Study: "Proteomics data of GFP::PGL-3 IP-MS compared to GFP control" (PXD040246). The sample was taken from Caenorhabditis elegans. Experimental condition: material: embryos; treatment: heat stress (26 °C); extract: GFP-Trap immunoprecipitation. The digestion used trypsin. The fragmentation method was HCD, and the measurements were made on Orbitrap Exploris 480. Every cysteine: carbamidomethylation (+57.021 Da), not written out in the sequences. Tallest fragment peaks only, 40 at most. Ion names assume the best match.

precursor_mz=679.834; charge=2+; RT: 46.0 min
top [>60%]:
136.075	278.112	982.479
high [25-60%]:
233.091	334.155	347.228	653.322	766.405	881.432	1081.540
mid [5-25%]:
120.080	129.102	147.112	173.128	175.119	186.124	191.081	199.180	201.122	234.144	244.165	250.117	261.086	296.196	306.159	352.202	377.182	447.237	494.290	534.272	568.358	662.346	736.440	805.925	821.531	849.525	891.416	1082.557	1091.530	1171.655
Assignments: 175.119 y1, 653.322 y5, 766.405 y6, 881.432 y7, 982.479 y8, 1081.540 y9, 278.112 b2, 377.182 b3, 261.086 b2-17, 250.117 a2, 173.128 internal VT-28, 201.122 internal VT, 120.080 Imm-F, 136.075 Imm-Y
Shortlist:
1. YNVTDLTETFR [99%]
Modified residues: none | Elemental formula: C60H91N15O21 | Share of listed intensity explained: 55% | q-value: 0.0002 | Organism: Caenorhabditis elegans | Measured neutral mass: 1357.653 Da | Residues whose order the peaks leave open: Y1-N2, T7-F10